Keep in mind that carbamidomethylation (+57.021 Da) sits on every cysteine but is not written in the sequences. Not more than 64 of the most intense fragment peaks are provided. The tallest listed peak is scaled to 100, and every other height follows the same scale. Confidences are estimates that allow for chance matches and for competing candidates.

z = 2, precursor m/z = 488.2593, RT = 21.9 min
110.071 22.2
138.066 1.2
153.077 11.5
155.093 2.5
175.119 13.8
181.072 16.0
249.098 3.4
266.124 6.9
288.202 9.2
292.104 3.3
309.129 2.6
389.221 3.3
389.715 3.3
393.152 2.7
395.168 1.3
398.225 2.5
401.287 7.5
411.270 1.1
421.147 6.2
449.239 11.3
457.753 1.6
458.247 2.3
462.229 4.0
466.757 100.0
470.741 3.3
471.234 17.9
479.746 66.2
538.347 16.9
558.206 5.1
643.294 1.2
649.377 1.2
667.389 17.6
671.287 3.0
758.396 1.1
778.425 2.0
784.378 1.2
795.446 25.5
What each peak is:
- y(1) +R, 175.119
- y(2) +L, 288.202
- y(3) +I, 401.287
- y(4) +H, 538.347
- y(5) +E, 667.389
- y(6) +Q, 795.446
- y(6) 2+, 398.225
- b(1) +(carb)-H, 181.072
- b(2) +Q, 309.129
- y(5)-H2O, 649.377
- y(6)-NH3, 778.425
- y(6)-H2O 2+, 389.221
- y(6)-NH3 2+, 389.715
- b(2)-NH3, 292.104
- b(3)-NH3, 421.147
- b(4)-NH3, 558.206
- b(5)-NH3, 671.287
- b(6)-NH3, 784.378
- a(1), 153.077
- p-NH3 2+, 479.746
- internal QEH, 395.168
- imm. H, 110.071
Likeliest peptide: (carb)-HQEHILR
Conf.: strong
Competing matches: none in contention
PTMs: carbamylation on the N-terminus; Chemical formula: C41H66N16O12; Matched intensity: 60%; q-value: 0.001; Protein: Transcription intermediary factor 1-beta (TRIM28, Q13263); Organism: Homo sapiens; Precursor neutral mass: 974.504 Da; Order not shown by the fragments: none

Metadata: The sample comes from Homo sapiens. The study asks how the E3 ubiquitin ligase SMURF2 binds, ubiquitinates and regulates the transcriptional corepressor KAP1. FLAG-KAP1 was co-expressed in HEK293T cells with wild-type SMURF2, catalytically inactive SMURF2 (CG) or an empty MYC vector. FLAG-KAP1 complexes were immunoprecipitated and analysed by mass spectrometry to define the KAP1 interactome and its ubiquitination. Proteolysis: trypsin. Fragmentation: HCD; instrument: Q Exactive.